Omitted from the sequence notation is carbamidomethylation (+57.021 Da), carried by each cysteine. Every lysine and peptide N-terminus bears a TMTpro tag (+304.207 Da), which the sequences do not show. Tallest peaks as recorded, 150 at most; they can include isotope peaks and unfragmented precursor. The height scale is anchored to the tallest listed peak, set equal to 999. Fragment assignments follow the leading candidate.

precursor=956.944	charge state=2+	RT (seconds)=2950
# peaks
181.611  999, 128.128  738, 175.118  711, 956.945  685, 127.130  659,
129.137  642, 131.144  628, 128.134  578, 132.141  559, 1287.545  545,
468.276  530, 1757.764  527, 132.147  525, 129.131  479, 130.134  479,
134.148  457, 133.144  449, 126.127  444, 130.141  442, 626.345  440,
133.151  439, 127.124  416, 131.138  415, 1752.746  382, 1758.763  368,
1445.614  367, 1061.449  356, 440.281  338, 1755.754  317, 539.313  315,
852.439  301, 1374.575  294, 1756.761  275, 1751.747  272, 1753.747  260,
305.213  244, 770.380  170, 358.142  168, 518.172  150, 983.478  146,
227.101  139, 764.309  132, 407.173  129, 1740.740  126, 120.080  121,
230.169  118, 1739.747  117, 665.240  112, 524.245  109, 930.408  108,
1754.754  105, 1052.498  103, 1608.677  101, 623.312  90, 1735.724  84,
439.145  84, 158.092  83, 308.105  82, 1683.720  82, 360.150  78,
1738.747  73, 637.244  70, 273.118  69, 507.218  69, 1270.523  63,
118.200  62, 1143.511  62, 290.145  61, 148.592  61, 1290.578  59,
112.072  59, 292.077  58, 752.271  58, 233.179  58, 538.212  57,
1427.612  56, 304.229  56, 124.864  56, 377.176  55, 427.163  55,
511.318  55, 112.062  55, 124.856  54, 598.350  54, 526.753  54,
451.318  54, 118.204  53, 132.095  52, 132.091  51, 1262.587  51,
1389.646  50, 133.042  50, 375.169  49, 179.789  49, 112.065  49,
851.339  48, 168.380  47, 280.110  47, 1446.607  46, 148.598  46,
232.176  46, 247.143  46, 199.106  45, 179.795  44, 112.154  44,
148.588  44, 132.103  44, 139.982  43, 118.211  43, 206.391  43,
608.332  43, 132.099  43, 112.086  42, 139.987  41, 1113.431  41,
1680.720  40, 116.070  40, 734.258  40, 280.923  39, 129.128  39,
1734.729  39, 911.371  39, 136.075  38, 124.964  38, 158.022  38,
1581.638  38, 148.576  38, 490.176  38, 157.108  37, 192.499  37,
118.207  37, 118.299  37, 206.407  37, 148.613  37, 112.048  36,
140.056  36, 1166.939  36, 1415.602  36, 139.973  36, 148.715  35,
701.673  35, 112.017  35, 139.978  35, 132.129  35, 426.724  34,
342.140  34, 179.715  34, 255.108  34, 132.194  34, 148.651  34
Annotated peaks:
175.12,y1
290.15,y2
377.18,y3
524.25,y4
623.31,y5
770.38,y6
930.41,y7
1061.45,y8
1287.55,y10
1374.58,y11
1445.61,y12
468.28,b1
539.31,b2
626.35,b3
852.44,b5
983.48,b6
1143.51,b7
1290.58,b8
1389.65,b9
157.11,y1-H2O
158.09,y1-NH3
273.12,y2-NH3
360.15,y3-NH3
507.22,y4-NH3
1270.52,y10-NH3
1427.61,y12-H2O
608.33,b3-H2O
440.28,a1
511.32,a2
598.35,a3
1262.59,a8
956.95,parent++
199.11,int(PE-CO)
227.10,int(PE)
247.14,int(FV)
280.11,int(CF-CO)
292.08,int(MC)
308.11,int(CF)
358.14,int(PEM)
407.17,int(CFV)
439.15,int(MCF)
518.17,int(PEMC)
538.21,int(MCFV)
665.24,int(PEMCF)
764.31,int(PEMCFV)
112.09,immonium R-NH3
120.08,immonium F
133.04,immonium C(cam)
136.08,immonium Y
305.21,whole tag
126.13,reporter
127.12,reporter
127.13,reporter
128.13,reporter
128.13,reporter
129.13,reporter
129.13,reporter
129.14,reporter
130.13,reporter
130.14,reporter
131.14,reporter
131.14,reporter
132.14,reporter
132.15,reporter
133.14,reporter
133.15,reporter
134.15,reporter
1446.61,y12 13C
Suggested sequence: YASPEMCFVFSDR (secure, 99%)
Matched intensity: 70%
Backbone bonds with an ion: 11 of 12
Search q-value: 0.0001
Protein match: Adenylosuccinate lyase (ADSL, P30566)
Species: Homo sapiens
Neutral mass: 1911.873 Da

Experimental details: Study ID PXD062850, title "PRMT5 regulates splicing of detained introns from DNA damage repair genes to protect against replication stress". The sample originates from Homo sapiens. Sample details: material: Merkel cell carcinoma cells. The peptides result from digestion with trypsin. The peptide ions were fragmented by HCD; the mass spectrometer was Orbitrap Eclipse.